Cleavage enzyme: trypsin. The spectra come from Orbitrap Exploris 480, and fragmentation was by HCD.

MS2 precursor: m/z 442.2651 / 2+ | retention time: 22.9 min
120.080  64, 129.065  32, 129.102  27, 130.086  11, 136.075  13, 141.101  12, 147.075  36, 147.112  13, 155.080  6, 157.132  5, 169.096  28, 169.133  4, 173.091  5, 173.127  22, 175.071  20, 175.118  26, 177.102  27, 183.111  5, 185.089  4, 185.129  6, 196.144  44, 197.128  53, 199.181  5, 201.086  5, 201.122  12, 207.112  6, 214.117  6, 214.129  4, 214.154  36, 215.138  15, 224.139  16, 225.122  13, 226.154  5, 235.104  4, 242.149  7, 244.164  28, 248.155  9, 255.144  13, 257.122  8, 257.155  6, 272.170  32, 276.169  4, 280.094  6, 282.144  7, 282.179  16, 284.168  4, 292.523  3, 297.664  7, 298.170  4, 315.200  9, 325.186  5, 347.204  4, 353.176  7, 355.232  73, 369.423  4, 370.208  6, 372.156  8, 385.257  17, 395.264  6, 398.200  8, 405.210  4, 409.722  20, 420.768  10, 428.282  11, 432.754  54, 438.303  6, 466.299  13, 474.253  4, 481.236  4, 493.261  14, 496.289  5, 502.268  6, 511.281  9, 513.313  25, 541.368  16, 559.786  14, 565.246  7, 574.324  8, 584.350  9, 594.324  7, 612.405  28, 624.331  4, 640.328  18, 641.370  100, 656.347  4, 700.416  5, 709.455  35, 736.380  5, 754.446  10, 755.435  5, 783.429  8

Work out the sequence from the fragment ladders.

From precursor m/z 442.2651 and charge 2+, the neutral mass comes to 882.516 Da.

y ladder (C-terminus first), start = water + proton (19.018):
y1 147.112: +128.094 = K
y2 244.164: +97.052 = P
y3 315.200: +71.036 = A
y4 428.282: +113.082 = L/I
y5 541.368: +113.086 = L/I
y6 612.405: +71.037 = A
y7 709.455: +97.050 = P
Remainder from the last y ion to MH+: 174.07 = a gap consistent with S + S

These steps get as far as [174.07]PALLAPK, leaving the gaps open. L stands for leucine or isoleucine, which have the same mass.

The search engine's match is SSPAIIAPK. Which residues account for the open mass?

Gap 174.07 -> SS (174.064)
The peptide's calculated mass is 882.517 Da.

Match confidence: high
Identified fragments: {"y(1)": 147.112, "y(2)": 244.164, "y(3)": 315.200, "y(4)": 428.282, "y(5)": 541.368, "y(6)": 612.405, "y(7)": 709.455, "y(7)^2+": 355.232, "b(2)": 175.071, "y(1)-H2O": 129.102, "y(1)-NH3": 130.086, "y(2)-H2O": 226.154, "y(3)-NH3": 298.170, "a(2)": 147.075, "internal-PAI": 282.179, "internal-PAII": 395.264, "internal-PAIIA": 466.299}